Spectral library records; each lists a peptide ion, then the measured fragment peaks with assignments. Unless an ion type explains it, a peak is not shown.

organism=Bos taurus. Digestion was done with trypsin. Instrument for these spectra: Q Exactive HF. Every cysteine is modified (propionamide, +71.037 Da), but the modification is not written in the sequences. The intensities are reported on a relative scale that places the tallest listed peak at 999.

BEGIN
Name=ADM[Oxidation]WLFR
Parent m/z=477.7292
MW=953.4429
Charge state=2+
# M/Z  norm. int.  Ion
86.097  999  immonium L/I
104.053  34  immonium M
120.081  196  immonium F
158.092  21  y1-17
159.076  61  a2
175.119  141  y1
187.072  52  b2
322.187  149  y2
334.106  87  b3
352.697  110  y5-64^2
384.694  31  y5^2
435.271  182  y3
445.728  108  precursor-64^2
621.349  210  y4
704.385  39  y5-64
END
Confidence in the match: 99%

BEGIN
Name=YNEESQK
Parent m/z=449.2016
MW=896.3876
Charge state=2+
# M/Z  norm. int.  Ion
84.045  113  immonium E-18
84.081  188  immonium K-17
102.056  73  immonium E
129.103  349  y1-18
136.076  999  immonium Y
147.113  166  y1
275.173  59  y2
278.116  89  b2
362.203  133  y3
620.285  90  y5
734.335  80  y6
END
Confidence in the match: 98%

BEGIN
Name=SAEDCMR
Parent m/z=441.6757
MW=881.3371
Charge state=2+
# M/Z  norm. int.  Ion
84.045  264  immonium E-18
88.040  121  immonium D
102.055  391  immonium E
112.087  138  immonium R-17
131.081  999  a2
159.077  736  b2
175.119  358  y1
306.158  163  y2
480.205  179  y3
724.273  243  y5
END
Confidence in the match: 90%